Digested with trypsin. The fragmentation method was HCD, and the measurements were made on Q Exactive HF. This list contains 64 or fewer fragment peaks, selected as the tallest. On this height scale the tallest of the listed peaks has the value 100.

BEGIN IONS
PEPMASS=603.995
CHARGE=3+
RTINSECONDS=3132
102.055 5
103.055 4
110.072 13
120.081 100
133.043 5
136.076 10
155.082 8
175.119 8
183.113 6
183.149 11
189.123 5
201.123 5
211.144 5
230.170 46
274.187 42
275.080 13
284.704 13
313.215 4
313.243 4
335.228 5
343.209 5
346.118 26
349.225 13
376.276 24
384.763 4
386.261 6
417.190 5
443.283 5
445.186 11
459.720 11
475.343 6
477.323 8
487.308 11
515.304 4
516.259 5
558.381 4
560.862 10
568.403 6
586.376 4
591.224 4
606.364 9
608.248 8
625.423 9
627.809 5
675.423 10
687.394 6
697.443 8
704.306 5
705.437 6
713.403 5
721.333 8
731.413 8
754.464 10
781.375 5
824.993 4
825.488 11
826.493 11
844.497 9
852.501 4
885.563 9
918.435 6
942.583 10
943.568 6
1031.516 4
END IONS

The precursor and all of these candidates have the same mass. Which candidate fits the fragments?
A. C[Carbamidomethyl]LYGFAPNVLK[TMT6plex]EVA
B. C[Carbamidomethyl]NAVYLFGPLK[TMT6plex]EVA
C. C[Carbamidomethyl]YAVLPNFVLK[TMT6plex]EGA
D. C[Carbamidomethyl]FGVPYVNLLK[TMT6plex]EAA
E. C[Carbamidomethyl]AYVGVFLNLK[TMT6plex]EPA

Best fit: B
Matches (b and y ions) = 4 for A, 10 for B, 1 for C, 1 for D and 1 for E.

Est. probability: 99%
Interpreted peaks: imm E at 102.055, imm F at 120.081, a1 at 133.043, imm Y at 136.076, y2 at 189.123, intact tag at 230.170, b2 at 275.080, b3 at 346.118, a4 at 417.190, y6²⁺ at 443.283, b4 at 445.186, internal PLK[TMT6plex] at 568.403, internal K[TMT6plex]EV at 586.376, b5-NH3 at 591.224, b5 at 608.248, internal GPLK[TMT6plex] at 625.423, y4 at 675.423, internal PLK[TMT6plex]E at 697.443, b6-NH3 at 704.306, b6 at 721.333, y6 at 885.563, y7 at 942.583